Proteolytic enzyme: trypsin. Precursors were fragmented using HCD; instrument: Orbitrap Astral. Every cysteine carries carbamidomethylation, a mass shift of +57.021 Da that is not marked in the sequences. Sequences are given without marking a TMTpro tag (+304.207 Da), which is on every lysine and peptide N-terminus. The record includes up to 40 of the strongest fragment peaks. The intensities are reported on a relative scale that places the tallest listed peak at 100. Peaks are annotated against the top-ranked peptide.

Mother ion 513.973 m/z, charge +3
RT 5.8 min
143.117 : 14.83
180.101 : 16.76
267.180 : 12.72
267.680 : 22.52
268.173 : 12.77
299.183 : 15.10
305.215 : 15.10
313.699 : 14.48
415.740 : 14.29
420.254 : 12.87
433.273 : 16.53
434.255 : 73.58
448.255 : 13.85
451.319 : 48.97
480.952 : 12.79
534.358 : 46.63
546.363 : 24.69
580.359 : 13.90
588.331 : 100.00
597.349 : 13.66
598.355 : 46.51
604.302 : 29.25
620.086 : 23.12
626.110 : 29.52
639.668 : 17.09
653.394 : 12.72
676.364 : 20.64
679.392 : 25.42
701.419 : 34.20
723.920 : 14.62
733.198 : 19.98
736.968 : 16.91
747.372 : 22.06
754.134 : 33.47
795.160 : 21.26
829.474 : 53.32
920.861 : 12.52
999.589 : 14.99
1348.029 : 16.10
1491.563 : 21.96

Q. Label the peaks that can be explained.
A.
b3+: 588.331
b1+: 434.255
b6+: 829.474
y1+: 451.319
y2-CH4SO+: 534.358
y2+: 598.355
b4+: 701.419
tag ion: 305.215
y5++: 420.254

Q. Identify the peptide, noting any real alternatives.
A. EPGIAGLM[+15.9949]K
Est. probability: 99%

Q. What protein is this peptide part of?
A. Thymocyte nuclear protein 1 (THYN1, Q9P016), residues 120 to 128.

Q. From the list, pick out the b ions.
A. b1, b3, b4 and b6.

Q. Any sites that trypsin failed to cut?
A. No.

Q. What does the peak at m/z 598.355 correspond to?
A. Assignment for m/z 598.355: y2+, i.e. the last 2 residues (MK), charge 1+.